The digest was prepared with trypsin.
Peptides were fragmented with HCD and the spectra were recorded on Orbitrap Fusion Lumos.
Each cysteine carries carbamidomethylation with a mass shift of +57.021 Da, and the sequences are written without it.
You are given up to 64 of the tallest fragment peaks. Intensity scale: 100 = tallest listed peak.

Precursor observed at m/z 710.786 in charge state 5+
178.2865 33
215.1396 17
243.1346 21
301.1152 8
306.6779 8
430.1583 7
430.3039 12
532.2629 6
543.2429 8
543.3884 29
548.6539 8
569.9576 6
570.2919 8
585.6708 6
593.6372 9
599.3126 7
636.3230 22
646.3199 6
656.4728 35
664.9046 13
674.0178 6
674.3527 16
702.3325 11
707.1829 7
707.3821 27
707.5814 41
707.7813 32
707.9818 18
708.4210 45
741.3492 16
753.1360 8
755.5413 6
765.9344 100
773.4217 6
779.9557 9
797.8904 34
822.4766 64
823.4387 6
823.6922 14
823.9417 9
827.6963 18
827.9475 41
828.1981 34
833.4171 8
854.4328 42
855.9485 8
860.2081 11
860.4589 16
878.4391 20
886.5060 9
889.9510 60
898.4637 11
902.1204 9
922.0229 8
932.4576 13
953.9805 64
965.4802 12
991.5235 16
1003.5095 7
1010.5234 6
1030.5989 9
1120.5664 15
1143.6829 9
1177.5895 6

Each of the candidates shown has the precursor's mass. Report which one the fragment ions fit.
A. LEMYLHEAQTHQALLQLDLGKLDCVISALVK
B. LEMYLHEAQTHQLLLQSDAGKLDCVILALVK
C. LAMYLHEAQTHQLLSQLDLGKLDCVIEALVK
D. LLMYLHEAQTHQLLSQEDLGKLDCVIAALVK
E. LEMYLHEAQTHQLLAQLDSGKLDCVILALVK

Option E. The b and y ion matches total 15 for A, 16 for B, 1 for C, 7 for D and 27 for E.

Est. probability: 0.99
Fragment assignments: 430.3039 [y4] | 543.3884 [y5] | 656.4728 [y6] | 755.5413 [y7] | 1030.5989 [y9] | 1143.6829 [y10] | 664.9046 [y12++] | 708.4210 [y13++] | 765.9344 [y14++] | 822.4766 [y15++] | 548.6539 [y15+++] | 886.5060 [y16++] | 922.0229 [y17++] | 243.1346 [b2] | 741.3492 [b12++] | 797.8904 [b13++] | 532.2629 [b13+++] | 854.4328 [b14++] | 569.9576 [b14+++] | 889.9510 [b15++] | 593.6372 [b15+++] | 953.9805 [b16++] | 636.3230 [b16+++] | 1010.5234 [b17++] | 674.0178 [b17+++] | 932.4576 [b24+++] | 965.4802 [b25+++] | 215.1396 [a2] | 707.1829 [parent-H2O^5] | 707.3821 [parent-NH3^5] | 570.2919 [b14+++ iso1] | 707.5814 [parent-NH3^5 iso1] | 707.7813 [parent-NH3^5 iso2] | 707.9818 [parent-NH3^5 iso3]